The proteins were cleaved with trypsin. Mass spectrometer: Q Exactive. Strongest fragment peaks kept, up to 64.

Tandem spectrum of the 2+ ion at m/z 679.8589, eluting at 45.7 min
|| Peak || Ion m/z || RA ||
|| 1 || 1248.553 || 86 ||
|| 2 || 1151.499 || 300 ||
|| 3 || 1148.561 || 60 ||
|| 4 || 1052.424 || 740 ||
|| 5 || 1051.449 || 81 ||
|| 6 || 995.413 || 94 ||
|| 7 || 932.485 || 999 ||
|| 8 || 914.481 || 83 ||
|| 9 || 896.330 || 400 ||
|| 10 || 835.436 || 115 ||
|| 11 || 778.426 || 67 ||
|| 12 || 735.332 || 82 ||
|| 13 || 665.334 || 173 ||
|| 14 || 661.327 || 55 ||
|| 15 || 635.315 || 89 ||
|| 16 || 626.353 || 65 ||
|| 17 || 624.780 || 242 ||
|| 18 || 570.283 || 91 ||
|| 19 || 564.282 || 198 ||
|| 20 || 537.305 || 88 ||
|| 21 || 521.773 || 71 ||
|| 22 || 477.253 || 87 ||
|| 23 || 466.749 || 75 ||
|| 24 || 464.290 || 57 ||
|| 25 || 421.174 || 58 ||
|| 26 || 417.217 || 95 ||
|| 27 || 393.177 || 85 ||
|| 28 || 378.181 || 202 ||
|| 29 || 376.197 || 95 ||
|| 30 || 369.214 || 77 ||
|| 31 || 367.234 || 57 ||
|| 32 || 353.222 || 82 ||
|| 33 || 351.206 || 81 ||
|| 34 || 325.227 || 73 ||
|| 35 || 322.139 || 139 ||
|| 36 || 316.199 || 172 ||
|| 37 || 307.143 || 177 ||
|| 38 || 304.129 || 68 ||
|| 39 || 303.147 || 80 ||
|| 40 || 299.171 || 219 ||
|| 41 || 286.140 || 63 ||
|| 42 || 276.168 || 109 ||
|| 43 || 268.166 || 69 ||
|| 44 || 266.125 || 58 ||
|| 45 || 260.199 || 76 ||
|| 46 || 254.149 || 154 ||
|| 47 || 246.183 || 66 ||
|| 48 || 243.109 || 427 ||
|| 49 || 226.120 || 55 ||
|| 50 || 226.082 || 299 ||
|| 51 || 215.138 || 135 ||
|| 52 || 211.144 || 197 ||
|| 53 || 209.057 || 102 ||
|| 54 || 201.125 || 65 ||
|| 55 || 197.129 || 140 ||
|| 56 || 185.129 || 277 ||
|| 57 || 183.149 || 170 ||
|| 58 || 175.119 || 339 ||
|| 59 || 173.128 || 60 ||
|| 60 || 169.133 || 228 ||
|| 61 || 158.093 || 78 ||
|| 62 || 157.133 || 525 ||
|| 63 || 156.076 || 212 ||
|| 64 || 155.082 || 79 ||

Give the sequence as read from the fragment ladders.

Neutral precursor mass: 1357.703 Da, from m/z 679.8589 at charge 2+.

With water plus a proton (19.018) as the starting point, the y ladder from the C-terminus reads:
y2 307.143: +288.125 = possibly C(+57.02) + K (order not shown)
y3 378.181: +71.038 = A
y4 477.253: +99.072 = V
y5 564.282: +87.029 = S
y6 665.334: +101.052 = T
y7 778.426: +113.092 = L/I
y8 835.436: +57.010 = G
y9 932.485: +97.049 = P
The gap from the last y ion to the whole peptide (MH+) is 426.23, which corresponds to residues not identified by this step

b series read N-terminus first; origin at a proton (1.007):
b2 185.129: +184.122 = possibly A + L/I (order not shown)
b3 299.171: +114.042 = N

Given the precursor mass, the b ion at 299.171 and the y ion at 932.485 break bonds that are 128.06 apart: Q

Combined: <184.122>NQPGLTSVA<288.125>. These steps give only the mass of each gap. L stands for leucine or isoleucine, which have the same mass.

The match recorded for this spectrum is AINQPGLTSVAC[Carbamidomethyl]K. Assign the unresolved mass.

184.122 = AI (calculated 184.121)
288.125 = C[Carbamidomethyl]K (calculated 288.126)
Peptide mass: 1357.702 Da (calculated).

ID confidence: confident
Fragment annotation: 157.133 -> a2; 185.129 -> b2; 268.166 -> int(PGL); 299.171 -> b3; 307.143 -> y2; 369.214 -> int(PGLT); 378.181 -> y3; 466.749 -> y9++; 477.253 -> y4; 521.773 -> y10-H2O++; 564.282 -> y5; 665.334 -> y6; 778.426 -> y7; 835.436 -> y8; 914.481 -> y9-H2O; 932.485 -> y9